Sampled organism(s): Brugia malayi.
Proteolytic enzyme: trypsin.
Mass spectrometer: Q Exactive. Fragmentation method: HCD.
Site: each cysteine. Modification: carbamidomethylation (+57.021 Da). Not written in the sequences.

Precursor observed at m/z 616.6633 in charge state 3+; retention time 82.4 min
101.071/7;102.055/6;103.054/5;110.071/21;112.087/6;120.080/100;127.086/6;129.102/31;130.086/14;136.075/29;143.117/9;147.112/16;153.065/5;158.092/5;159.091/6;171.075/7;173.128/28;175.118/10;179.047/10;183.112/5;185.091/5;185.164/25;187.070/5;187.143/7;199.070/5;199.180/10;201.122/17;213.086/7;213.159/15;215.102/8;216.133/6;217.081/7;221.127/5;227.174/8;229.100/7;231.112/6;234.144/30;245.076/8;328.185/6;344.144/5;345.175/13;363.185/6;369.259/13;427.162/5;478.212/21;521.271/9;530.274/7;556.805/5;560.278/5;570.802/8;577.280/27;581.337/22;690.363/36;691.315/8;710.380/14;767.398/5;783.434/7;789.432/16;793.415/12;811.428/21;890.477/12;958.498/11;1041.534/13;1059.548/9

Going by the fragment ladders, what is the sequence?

The neutral mass of the precursor (m/z 616.6633, 3+) is 1846.968 Da.

y ions, from the C-terminus, starting at water plus a proton (19.018):
y1 147.112: +128.094 = K
y2 234.144: +87.032 = S
y3 363.185: +129.041 = E
y4 478.212: +115.027 = D
y5 577.280: +99.068 = V
y6 690.363: +113.083 = L/I
y7 789.432: +99.069 = V
y8 890.477: +101.045 = T
Remaining mass between the last y ion and MH+: 957.50 = unidentified residues

The b series is read from the N-terminus and starts from a proton (1.007):
b2 213.159: +212.152 = a mass that would fit L/I + V
b3 369.259: +156.100 = R
b5 581.337: +212.078 = a mass that would fit D + P
b6 710.380: +129.043 = E
b7 811.428: +101.048 = T
b8 958.498: +147.070 = F
b9 1059.548: +101.050 = T

Partial sequence: {212.152}R{212.078}ETFTVLVDESK. I and L are not distinguished.

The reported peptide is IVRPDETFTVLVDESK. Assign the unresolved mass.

IV weighs 212.152, for the gap of 212.152.
PD weighs 212.080, for the gap of 212.078.
Whole peptide: calculated 1846.968 Da, measured 1846.968.

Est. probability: 99%
Annotation: 147.112 y1, 234.144 y2, 363.185 y3, 478.212 y4, 577.280 y5, 690.363 y6, 789.432 y7, 890.477 y8, 213.159 b2, 369.259 b3, 581.337 b5, 710.380 b6, 811.428 b7, 958.498 b8, 1059.548 b9, 530.274 b9++, 129.102 y1-H2O, 130.086 y1-NH3, 216.133 y2-H2O, 345.175 y3-H2O, 793.415 b7-H2O, 1041.534 b9-H2O, 521.271 b9-H2O++, 570.802 b10-H2O++, 185.164 a2, 783.434 a7, 173.128 internal TV-CO, 183.112 internal TV-H2O, 185.091 internal PD-CO, 199.070 internal ES-H2O, 201.122 internal TV, 213.086 internal PD, 215.102 internal VD, 217.081 internal ES, 245.076 internal DE, 328.185 internal LVD, 344.144 internal VDE, 102.055 imm(E), 112.087 imm(R-NH3), 120.080 imm(F)